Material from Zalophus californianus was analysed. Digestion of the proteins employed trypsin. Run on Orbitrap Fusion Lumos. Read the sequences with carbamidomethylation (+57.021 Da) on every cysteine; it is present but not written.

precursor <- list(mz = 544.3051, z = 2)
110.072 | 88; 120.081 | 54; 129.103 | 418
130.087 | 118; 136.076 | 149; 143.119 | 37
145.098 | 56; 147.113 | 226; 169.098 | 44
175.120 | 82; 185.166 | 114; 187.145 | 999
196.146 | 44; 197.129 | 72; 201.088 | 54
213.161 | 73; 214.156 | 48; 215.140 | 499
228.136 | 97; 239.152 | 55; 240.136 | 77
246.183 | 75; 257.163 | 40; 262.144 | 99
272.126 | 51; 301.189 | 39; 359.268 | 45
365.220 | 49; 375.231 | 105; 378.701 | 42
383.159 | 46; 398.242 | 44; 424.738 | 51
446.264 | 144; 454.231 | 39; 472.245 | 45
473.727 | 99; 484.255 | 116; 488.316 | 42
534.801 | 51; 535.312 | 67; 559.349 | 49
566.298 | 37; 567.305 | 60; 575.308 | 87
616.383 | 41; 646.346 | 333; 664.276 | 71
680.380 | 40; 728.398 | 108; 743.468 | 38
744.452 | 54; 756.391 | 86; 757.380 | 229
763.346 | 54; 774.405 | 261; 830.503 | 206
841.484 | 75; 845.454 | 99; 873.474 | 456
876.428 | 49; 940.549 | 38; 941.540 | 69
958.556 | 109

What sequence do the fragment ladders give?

At charge 2+, a precursor m/z of 544.3051 gives a neutral mass of 1086.596 Da.

The y ions, taken from the C-terminus, build up from water plus a proton (19.018):
y1 147.113: +128.095 = K
y2 262.144: +115.031 = D
y3 375.231: +113.087 = L/I
y4 446.264: +71.033 = A
y5 575.308: +129.044 = E
y6 646.346: +71.038 = A
y7 774.405: +128.059 = Q
y8 873.474: +99.069 = V
Remaining mass between the last y ion and MH+: 214.13 = tentatively L/I + T, order unknown

Putting the steps together: <214.13>VQAEALDK. This is not a full sequence. L is written for L/I.

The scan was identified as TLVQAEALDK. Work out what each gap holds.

The gap of 214.13 is TL, calculated 214.132.
The whole peptide comes to 1086.592 Da, against 1086.596 measured.

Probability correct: 0.99
Ion assignments: 129.103 y1-H2O, 130.087 y1-NH3, 147.113 y1, 185.166 internal LV-CO, 187.145 a2, 197.129 b2-H2O, 201.088 internal AE, 213.161 internal LV, 215.140 b2, 228.136 internal VQ, 262.144 y2, 272.126 internal AEA, 375.231 y3, 378.701 y7-H2O++, 446.264 y4, 575.308 y5, 646.346 y6, 756.391 y7-H2O, 757.380 y7-NH3, 774.405 y7, 873.474 y8
Likely interfering peptide: KQSALAELVK (2+, m/z 543.83): 246.183 y2, 257.163 b2, 359.268 y3, 559.349 y5, 728.398 b7, 743.468 y7, 830.503 y8, 841.484 b8, 940.549 b9